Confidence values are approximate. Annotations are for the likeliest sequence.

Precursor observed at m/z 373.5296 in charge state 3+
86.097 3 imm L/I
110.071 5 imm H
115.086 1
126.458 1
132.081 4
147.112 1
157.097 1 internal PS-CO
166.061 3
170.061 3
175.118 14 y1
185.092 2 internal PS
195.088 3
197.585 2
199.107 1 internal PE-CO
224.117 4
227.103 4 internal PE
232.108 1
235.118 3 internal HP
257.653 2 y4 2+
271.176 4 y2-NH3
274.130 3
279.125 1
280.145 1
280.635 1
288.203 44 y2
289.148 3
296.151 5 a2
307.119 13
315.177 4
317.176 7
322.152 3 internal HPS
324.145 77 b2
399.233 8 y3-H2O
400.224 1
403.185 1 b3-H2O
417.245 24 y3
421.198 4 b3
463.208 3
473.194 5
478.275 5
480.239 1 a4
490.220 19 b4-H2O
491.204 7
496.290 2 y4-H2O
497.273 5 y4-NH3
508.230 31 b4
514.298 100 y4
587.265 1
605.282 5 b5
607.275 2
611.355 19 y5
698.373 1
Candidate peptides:
1. WHPSPPELR | 99%
Precursor mass error: +0.1 ppm
Intensity explained: 82%
From protein: NADP-dependent oxidoreductase domain-containing protein (SMACR_03307, A0A8S9A1J7)
Residues: 266-274
Protein's organism: Sordaria macrospora
Precursor neutral mass: 1117.567 Da

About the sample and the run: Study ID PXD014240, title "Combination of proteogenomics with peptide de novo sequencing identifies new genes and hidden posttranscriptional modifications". The sample originates from Sordaria macrospora. Conditions of this sample: strain: R19027 (wild type); genotype: wild type; genome: PRJNA391581; material: mycelium; time: 7 days; medium: BMM liquid medium; method: trypsin digestion, pH 8. Proteins were cut into peptides with trypsin.